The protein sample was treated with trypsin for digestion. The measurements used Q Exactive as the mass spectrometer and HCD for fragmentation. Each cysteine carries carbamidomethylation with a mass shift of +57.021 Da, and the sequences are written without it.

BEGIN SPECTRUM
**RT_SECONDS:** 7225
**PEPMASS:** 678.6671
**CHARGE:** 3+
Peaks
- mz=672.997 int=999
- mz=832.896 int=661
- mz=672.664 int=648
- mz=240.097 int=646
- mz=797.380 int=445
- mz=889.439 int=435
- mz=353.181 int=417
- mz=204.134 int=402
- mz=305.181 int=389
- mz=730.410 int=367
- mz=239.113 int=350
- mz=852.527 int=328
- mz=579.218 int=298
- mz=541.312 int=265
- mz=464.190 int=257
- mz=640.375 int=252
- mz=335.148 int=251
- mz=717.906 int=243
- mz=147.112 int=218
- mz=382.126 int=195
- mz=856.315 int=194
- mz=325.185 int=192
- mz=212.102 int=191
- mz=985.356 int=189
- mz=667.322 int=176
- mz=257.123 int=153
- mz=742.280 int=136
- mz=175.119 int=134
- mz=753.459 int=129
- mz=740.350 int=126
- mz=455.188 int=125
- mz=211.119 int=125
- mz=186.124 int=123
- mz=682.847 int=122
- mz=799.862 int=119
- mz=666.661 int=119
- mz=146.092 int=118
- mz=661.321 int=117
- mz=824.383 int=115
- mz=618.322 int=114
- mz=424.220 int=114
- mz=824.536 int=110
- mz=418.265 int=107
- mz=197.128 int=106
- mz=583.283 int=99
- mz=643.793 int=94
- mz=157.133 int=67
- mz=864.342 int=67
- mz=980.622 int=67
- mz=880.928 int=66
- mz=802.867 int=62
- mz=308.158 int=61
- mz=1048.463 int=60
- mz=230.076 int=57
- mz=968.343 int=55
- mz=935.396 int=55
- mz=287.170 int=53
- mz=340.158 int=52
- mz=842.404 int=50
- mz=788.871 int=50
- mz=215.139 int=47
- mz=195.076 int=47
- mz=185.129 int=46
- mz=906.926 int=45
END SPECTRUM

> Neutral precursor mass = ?
From (m/z − 1.00728) × 3 we get 2032.979 Da.

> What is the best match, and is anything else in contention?
* QQLANDEAYRDPTNLTGK: 99%

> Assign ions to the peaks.
| m/z | ion |
|---|---|
| 147.112 | y1 |
| 204.134 | y2 |
| 305.181 | y3 |
| 418.265 | y4 |
| 730.410 | y7 |
| 618.322 | y11^2+ |
| 682.847 | y12^2+ |
| 740.350 | y13^2+ |
| 797.380 | y14^2+ |
| 832.896 | y15^2+ |
| 889.439 | y16^2+ |
| 257.123 | b2 |
| 186.124 | y2-18 |
| 287.170 | y3-18 |
| 788.871 | y14-17^2+ |
| 824.383 | y15-17^2+ |
| 880.928 | y16-17^2+ |
| 239.113 | b2-18 |
| 240.097 | b2-17 |
| 353.181 | b3-17 |
| 424.220 | b4-17 |
| 643.793 | b11-18^2+ |
| 799.862 | b14-18^2+ |
| 906.926 | b16-18^2+ |
| 672.664 | precursor-18^3+ |
| 672.997 | precursor-17^3+ |
| 157.133 | LA-28 internal |
| 185.129 | LA internal |
| 197.128 | LT-18 internal |
| 215.139 | LT internal |
| 230.076 | ND internal |

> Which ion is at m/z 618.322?
The identity of the m/z 618.322 peak is y11^2+: the last 11 residues (AYRDPTNLTGK), charge 2+.